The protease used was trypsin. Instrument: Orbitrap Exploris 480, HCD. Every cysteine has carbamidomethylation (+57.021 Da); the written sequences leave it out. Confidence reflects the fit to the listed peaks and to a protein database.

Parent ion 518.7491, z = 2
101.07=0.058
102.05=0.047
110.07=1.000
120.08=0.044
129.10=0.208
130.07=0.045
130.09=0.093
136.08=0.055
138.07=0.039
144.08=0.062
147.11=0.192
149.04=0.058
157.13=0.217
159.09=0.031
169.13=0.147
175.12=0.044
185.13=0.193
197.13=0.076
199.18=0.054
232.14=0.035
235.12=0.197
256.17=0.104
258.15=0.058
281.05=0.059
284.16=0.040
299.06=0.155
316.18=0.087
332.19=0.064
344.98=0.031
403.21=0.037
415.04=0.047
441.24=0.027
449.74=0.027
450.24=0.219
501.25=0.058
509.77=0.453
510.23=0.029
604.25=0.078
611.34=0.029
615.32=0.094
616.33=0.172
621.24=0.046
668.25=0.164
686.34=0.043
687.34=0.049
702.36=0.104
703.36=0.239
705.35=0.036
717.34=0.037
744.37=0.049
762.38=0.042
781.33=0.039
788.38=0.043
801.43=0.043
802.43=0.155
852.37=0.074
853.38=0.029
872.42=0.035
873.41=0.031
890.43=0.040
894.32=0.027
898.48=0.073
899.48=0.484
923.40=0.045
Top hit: IAAIGEM(+15.99)CR
Confidence in the match: 0.85
Formula: C41H73N13O14S2
Share of listed intensity explained: 18%
Backbone bonds with an ion: 6 of 8
Precursor neutral mass: 1035.484 Da
Order not fixed by the main ion series: G5-M7
Annotation: 102.05: E immonium, 157.13: a2, 175.12: y1, 185.13: b2, 256.17: b3, 510.23: p-NH3++, 604.25: y5-CH4SO, 668.25: y5, 702.36: b7, 717.34: y6-CH4SO, 781.33: y6, 788.38: y7-CH4SO, 852.37: y7, 923.40: y8